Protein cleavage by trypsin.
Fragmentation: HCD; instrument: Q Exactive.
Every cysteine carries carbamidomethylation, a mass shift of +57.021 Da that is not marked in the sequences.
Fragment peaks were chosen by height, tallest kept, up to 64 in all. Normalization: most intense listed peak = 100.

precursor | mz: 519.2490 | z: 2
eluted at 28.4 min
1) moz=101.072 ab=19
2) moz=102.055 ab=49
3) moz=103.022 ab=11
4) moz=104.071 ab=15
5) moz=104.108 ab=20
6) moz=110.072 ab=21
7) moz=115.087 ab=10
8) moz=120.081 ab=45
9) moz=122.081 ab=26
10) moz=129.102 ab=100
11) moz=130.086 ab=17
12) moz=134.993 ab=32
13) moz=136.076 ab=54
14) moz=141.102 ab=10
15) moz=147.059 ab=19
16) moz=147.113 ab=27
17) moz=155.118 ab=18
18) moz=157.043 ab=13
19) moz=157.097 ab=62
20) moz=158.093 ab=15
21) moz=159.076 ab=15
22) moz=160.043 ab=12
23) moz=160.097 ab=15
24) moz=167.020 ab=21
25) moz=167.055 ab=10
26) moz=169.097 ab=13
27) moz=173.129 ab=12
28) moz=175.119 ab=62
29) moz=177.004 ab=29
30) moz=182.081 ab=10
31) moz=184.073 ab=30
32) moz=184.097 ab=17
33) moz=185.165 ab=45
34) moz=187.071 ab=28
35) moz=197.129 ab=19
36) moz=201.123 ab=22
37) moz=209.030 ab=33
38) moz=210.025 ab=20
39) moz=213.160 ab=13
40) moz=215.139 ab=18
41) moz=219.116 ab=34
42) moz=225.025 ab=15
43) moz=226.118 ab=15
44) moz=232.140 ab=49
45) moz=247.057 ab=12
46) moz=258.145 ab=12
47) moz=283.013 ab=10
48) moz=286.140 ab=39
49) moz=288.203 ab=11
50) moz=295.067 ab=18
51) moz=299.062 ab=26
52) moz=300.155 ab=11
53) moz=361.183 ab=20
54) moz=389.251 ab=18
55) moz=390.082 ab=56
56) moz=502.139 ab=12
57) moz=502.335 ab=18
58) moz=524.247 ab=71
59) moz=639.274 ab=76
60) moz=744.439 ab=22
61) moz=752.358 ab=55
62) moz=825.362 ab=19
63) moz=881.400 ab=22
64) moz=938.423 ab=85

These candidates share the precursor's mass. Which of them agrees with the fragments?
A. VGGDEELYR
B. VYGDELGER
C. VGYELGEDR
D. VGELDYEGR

D
Looking at matched b and y ions, we get 4 for A, 3 for B, 4 for C and 10 for D.

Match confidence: 0.99
Peak assignments: 102.055 Imm-E, 129.102 a2, 136.076 Imm-Y, 157.097 b2, 158.093 y1-NH3, 159.076 GE-CO internal, 175.119 y1, 187.071 GE internal, 232.140 y2, 258.145 a3, 286.140 b3, 300.155 GEL internal, 361.183 y3, 524.247 y4, 639.274 y5, 752.358 y6, 881.400 y7, 938.423 y8